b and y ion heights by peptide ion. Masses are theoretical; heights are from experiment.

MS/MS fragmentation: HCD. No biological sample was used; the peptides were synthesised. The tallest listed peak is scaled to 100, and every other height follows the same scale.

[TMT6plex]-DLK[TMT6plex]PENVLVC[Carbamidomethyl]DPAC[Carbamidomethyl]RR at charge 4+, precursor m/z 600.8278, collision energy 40
175.119(14) y1
281.648(1) y4²⁺
330.174(100) y5²⁺
345.197(9) b1
408.273(12) b3²⁺
458.281(3) b2
521.321(9) b5²⁺
562.288(2) y4
578.342(41) b6²⁺
627.877(27) b7²⁺
680.335(1) y11²⁺
684.419(15) b8²⁺
686.038(2) y15³⁺
733.953(4) b9²⁺
793.382(2) y13²⁺
813.968(1) b10²⁺
815.539(3) b3
871.482(6) b11²⁺
934.398(1) y7
1155.677(2) b6

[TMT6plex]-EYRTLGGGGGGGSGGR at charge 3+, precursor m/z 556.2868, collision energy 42
175.119(56) y1
188.601(2) y4²⁺
217.111(2) y5²⁺
232.140(6) y2
274.133(6) y7²⁺
289.162(17) y3
302.644(4) y8²⁺
331.154(2) y9²⁺
339.692(29) b3²⁺
359.213(52) b1
388.176(1) y11²⁺
390.216(8) b4²⁺
433.215(21) y5
444.718(2) y12²⁺
446.758(2) b5²⁺
475.269(4) b6²⁺
490.237(29) y6
503.780(6) b7²⁺
522.276(28) b2
532.290(9) b8²⁺
547.258(28) y7
560.801(18) b9²⁺
573.292(5) y14²⁺
589.312(26) b10²⁺
604.280(27) y8
617.823(35) b11²⁺
646.333(47) b12²⁺
654.824(76) y15²⁺
689.849(22) b13²⁺
718.323(49) y10
746.871(25) b15²⁺
775.344(100) y11
779.425(2) b4
888.428(22) y12
989.476(23) y13

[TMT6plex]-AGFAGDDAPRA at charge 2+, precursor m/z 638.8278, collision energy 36
246.156(2) y2
301.207(16) b1
343.209(29) y3
358.229(9) b2
414.246(100) y4
505.297(12) b3
529.273(31) y5
576.334(8) b4
594.304(5) b10²⁺
633.356(3) b5
701.321(2) y7
748.383(20) b6
772.358(2) y8
863.410(38) b7
919.427(1) y9
934.447(9) b8
976.448(6) y10

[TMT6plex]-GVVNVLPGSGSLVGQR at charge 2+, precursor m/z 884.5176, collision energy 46
175.119(37) y1
287.192(100) b1
303.178(4) y2
360.199(9) y3
386.260(81) b2
459.267(6) y4
485.328(41) b3
599.371(90) b4
659.383(1) y6
698.440(22) b5
716.405(3) y7
803.437(1) y8
811.524(8) b6
860.458(2) y9
957.511(10) y10
1070.595(3) y11
1169.664(1) y12
1283.707(1) y13

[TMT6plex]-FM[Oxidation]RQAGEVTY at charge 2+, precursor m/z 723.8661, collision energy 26
182.081(9) y1
283.129(37) y2
377.239(8) b1
382.197(4) y3
440.239(8) b5²⁺
468.750(3) b6²⁺
533.271(54) b7²⁺
582.805(61) b8²⁺
633.329(100) b9²⁺
680.375(3) b3
767.357(3) y7
879.471(3) b5
923.458(3) y8
1065.535(11) b7
1070.494(5) y9
1164.603(13) b8

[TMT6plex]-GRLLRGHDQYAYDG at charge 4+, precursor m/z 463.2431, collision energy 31
191.066(22) y2
340.552(2) b7³⁺
354.130(2) y3
378.895(32) b8³⁺
421.581(51) b9³⁺
475.935(69) b10³⁺
499.614(100) b11³⁺
510.325(2) b7²⁺
553.969(10) b12³⁺
567.838(16) b8²⁺
592.311(30) b13³⁺
631.868(13) b9²⁺
713.399(10) b10²⁺
748.918(21) b11²⁺

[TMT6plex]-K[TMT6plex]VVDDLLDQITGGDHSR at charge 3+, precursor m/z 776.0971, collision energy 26
175.119(18) y1
262.151(5) y2
343.752(9) b2²⁺
393.286(9) b3²⁺
399.210(50) y3
450.800(59) b4²⁺
485.739(9) y9²⁺
508.313(86) b5²⁺
543.252(9) y10²⁺
564.855(41) b6²⁺
571.258(9) y5
599.794(5) y11²⁺
621.397(73) b7²⁺
628.280(32) y6
678.911(95) b8²⁺
729.327(82) y7
742.940(100) b9²⁺
799.482(77) b10²⁺
842.411(27) y8
850.006(32) b11²⁺
964.541(64) b14²⁺
970.470(32) y9
1076.586(18) b16²⁺
1085.497(45) y10
1198.581(9) y11
1311.665(18) y12
1356.814(9) b8
1426.692(14) y13

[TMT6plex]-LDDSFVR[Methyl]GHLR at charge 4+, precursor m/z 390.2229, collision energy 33
175.119(30) y1
213.135(3) y3²⁺
288.203(12) y2
300.184(5) y7³⁺
326.704(15) y5²⁺
343.254(44) b1
376.238(100) y6²⁺
425.262(5) y3
449.772(87) y7²⁺
458.281(67) b2
482.283(24) y4
493.288(41) y8²⁺
550.802(9) y9²⁺
573.308(67) b3
608.315(4) y10²⁺
660.340(15) b4

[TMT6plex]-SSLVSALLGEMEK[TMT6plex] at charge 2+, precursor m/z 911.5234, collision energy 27
376.276(67) y1
616.387(67) b4
822.423(100) y5
887.540(33) b7
935.507(67) y6
1000.624(67) b8
1206.660(33) y9

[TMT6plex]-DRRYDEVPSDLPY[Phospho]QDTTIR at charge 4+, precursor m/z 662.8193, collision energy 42
175.119(32) y1
288.203(8) y2
312.501(12) b5³⁺
329.203(2) b3²⁺
345.197(21) b1
355.516(11) b6³⁺
367.196(1) y6²⁺
388.538(3) b7³⁺
389.251(9) y3
410.735(3) b4²⁺
420.889(4) b8³⁺
449.900(2) b9³⁺
468.248(48) b5²⁺
488.242(16) b10³⁺
490.298(41) y4
501.298(1) b2
532.770(42) b6²⁺
537.237(61) y8²⁺
582.304(20) b7²⁺
605.325(21) y5
630.830(3) b8²⁺
674.346(9) b9²⁺
720.326(1) b15³⁺
731.860(100) b10²⁺
733.384(28) y6
788.402(6) b11²⁺
976.414(18) y7
1073.466(15) y8
1074.486(8) y17²⁺